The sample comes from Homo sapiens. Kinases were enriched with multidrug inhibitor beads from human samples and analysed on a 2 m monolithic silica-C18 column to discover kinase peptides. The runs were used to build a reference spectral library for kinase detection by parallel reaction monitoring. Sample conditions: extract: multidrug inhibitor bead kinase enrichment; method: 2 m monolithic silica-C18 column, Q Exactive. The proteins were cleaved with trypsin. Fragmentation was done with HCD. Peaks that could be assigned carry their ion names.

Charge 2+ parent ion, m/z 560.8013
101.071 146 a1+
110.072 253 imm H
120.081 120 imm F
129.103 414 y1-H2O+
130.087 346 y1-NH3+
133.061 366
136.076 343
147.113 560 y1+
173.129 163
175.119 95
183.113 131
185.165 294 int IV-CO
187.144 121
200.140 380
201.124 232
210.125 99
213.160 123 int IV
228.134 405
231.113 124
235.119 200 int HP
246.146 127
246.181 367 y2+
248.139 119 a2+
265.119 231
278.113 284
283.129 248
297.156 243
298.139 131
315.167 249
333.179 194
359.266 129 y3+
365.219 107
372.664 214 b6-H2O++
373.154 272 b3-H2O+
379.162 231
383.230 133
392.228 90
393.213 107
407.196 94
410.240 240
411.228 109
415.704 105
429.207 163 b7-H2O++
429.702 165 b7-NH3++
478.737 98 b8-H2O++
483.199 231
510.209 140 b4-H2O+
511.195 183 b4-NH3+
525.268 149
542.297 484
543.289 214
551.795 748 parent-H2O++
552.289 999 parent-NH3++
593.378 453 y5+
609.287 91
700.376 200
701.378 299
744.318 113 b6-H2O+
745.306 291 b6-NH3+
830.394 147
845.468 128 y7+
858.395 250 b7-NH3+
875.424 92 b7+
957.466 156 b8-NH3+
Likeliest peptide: QFDHPHIVK
Est. probability: 0.99
Modifications: none; Chemical formula: C52H77N15O13; Monoisotopic mass: 1119.5825 Da; Error: +4.9 ppm; Matched intensity: 51%; Protein match: Focal adhesion kinase 1 (PTK2, Q05397); Protein's organism: Homo sapiens; Measured neutral mass: 1119.588 Da